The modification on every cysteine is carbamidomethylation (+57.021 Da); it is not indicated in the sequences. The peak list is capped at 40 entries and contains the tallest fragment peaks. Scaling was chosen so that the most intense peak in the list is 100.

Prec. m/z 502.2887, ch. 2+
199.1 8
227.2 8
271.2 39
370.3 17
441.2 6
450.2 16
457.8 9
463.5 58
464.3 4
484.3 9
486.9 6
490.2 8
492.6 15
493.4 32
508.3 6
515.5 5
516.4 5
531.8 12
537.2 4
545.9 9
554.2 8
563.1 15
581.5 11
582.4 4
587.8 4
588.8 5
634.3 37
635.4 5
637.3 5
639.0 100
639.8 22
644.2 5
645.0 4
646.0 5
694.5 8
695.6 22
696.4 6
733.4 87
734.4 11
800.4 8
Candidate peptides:
* NGVVAIFQR, probability 0.99
Mods: none; Monoisotopic mass: 1002.5611 Da; Precursor mass error: +1.8 ppm; Bond coverage: 4 of 8; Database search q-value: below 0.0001; Observed mass: 1002.563 Da
Peaks accounted for: 450.2 y3 +FQR | 634.3 y5 +AI | 733.4 y6 +V | 271.2 b3 +NGV | 370.3 b4 +V | 441.2 b5 +A | 554.2 b6 +I | 537.2 b6-NH3 | 493.4 p-H2O(2+) | 635.4 y5 13C | 734.4 y6 13C

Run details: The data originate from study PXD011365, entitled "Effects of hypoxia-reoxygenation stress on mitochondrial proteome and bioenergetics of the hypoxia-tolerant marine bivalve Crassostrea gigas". Material from Magallana gigas was analysed. Experimental condition: material: gill mitochondria; extract: phosphoprotein-enriched mitochondrial proteins. The protein sample was treated with trypsin for digestion. MS2 resolution: low (0.5 m/z tolerance).